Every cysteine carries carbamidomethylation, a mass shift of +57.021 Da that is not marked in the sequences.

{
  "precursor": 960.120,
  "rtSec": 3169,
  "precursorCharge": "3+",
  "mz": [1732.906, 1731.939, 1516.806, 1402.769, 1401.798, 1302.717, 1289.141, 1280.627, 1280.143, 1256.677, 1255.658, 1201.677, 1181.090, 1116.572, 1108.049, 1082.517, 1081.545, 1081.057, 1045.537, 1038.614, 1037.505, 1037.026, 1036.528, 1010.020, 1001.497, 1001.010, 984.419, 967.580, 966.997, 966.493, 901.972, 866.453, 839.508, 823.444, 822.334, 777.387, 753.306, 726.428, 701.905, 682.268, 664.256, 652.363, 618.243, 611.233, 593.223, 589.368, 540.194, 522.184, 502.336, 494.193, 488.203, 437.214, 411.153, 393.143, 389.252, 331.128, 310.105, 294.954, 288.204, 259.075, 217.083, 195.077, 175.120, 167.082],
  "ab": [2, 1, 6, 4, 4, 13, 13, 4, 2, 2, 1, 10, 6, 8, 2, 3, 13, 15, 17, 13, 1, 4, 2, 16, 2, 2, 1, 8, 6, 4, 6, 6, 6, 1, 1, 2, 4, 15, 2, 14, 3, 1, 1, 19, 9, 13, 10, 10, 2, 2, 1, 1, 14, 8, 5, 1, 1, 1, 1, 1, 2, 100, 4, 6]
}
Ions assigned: {"y1": 175.120, "DT internal": 217.083, "y2": 288.204, "SQD internal": 331.128, "y3": 389.252, "y4": 502.336, "y5": 589.368, "y6": 726.428, "y7": 839.508, "y15^2": 866.453, "y16^2": 901.972, "y17^2": 966.493, "y17^2 isotope": 966.997, "y8": 967.580, "y18-H2O^2": 1001.010, "y18-NH3^2": 1001.497, "y18^2": 1010.020, "y19-H2O^2": 1036.528, "y19-NH3^2": 1037.026, "y9": 1038.614, "y19^2": 1045.537, "y20^2": 1081.057, "y21-NH3^2": 1108.049, "y21^2": 1116.572, "y22^2": 1181.090, "y10": 1201.677, "y24-H2O^2": 1280.143, "y24-NH3^2": 1280.627, "y24^2": 1289.141, "y11": 1302.717, "y12": 1401.798, "y13": 1516.806}
Peptide call: [Acetyl]-QMDTEAAASEASQDVTYAQLHSLTLR 0.90
Modified residues: acetylation on the N-terminus | Chemical formula: C120H192N34O46S | Calculated monoisotopic mass: 2877.3451 Da | Bond coverage: 22 of 25 | Species: Homo sapiens | Order not fixed by the main ion series: Q1-M2, D3-T4, S12-Q13

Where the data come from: Taxon: Homo sapiens. Enzyme: trypsin. Precursors were fragmented using HCD.